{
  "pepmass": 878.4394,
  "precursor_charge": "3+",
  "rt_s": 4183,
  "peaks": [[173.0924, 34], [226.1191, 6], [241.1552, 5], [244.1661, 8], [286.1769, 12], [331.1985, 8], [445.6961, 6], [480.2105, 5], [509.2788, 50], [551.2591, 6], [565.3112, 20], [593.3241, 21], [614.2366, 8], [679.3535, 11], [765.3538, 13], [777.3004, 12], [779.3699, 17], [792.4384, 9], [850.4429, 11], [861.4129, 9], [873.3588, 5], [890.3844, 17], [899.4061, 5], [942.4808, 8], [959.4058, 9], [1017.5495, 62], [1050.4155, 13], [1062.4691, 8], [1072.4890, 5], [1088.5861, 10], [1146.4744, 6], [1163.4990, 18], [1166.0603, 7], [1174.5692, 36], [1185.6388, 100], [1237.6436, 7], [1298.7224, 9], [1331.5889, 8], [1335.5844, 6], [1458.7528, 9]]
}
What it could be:
  TALPNGGC[+57.0215]QYLC[+57.0215]LPAPQINPHSPK (firm)
Modified residues: carbamidomethylation on C8 and carbamidomethylation on C12
Elemental formula: C115H181N33O34S2
Mass error: +2.8 ppm
Matched intensity: 71%
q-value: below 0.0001
Order taken from the database: T1-A2, P4-Q9, P16-Q17, P20-H21, P23-K24
Ions assigned: [(173.0924, "b2"), (226.1191, "y4-NH3²⁺"), (244.1661, "y2"), (286.1769, "b3"), (331.1985, "y3"), (509.2788, "y9²⁺"), (565.3112, "y5"), (593.3241, "y11²⁺"), (614.2366, "int PNGGC[+57.0215]Q"), (679.3535, "y6"), (792.4384, "y7"), (899.4061, "b9"), (1017.5495, "y9"), (1062.4691, "b10"), (1088.5861, "y10"), (1166.0603, "y21-NH3²⁺"), (1174.5692, "y21²⁺"), (1185.6388, "y11"), (1298.7224, "y12"), (1335.5844, "b12"), (1458.7528, "y13")]

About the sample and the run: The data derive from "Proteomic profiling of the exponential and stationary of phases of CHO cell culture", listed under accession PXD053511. The sample analysed here came from Cricetulus griseus. Experimental condition: strain: CHO-K1GS (non-antibody producing); material: cell pellet; medium: CD FortiCHO with 4 mM L-glutamine; treatment: cycloheximide before harvest; dose: 100 µg/ml for 5 min; time: 96 h (exponential phase). Cleaved with trypsin. Which instrument and fragmentation? Orbitrap Eclipse and HCD.